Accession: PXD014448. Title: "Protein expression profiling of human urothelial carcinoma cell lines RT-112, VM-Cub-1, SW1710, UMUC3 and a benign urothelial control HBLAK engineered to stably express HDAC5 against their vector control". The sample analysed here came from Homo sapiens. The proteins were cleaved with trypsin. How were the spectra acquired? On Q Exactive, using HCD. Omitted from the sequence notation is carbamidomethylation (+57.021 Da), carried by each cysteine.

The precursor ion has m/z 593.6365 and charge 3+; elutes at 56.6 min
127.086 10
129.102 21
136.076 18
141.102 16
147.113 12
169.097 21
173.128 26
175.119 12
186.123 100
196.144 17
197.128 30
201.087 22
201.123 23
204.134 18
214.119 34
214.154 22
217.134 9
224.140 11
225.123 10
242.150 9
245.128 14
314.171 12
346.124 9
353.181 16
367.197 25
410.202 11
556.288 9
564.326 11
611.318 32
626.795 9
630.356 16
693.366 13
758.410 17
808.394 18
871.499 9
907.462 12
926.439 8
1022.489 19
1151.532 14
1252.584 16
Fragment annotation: 147.113 y1; 564.326 y4; 693.366 y5; 808.394 y6; 907.462 y7; 1022.489 y8; 1151.532 y9; 1252.584 y10; 626.795 y10++; 214.119 b2; 129.102 y1-H2O; 186.123 a2; 346.124 int. TED
Peptide: NVISLTEDVDEFRNK
Chance of being right: 0.99
Competing matches: none
Modifications: none
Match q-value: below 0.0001
Precursor neutral mass: 1777.888 Da
Residues the ladder does not order: N1-V2, I3-L5, F12-N14